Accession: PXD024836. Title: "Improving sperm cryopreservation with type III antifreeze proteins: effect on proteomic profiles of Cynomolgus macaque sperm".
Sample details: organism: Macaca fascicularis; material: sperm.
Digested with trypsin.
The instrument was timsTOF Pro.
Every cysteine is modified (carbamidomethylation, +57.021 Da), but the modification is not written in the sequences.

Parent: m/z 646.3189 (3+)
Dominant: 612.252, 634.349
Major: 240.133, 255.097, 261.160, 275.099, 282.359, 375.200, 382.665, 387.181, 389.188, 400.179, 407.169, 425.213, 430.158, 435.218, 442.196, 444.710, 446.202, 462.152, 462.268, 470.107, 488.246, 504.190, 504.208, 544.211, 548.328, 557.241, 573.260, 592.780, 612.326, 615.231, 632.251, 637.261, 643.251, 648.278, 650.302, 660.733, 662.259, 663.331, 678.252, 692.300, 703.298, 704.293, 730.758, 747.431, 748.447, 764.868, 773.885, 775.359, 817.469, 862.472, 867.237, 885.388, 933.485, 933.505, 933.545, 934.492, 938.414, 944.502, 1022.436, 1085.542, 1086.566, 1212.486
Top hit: IFNPSQESTADLSGMVLK (fairly confident)
Modified residues: none
Chemical formula: C84H137N21O29S
Precursor error: -13.6 ppm
Cleavages seen: 6 of 17
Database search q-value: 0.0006
Residues the ladder does not order: I1-F2, P4-T9, S13-K18
Identified fragments:
ion	m/z
y6	634.349
y7	747.431
y8	862.472
y9	933.505
b2	261.160
b3	375.200
b8-H2O	885.388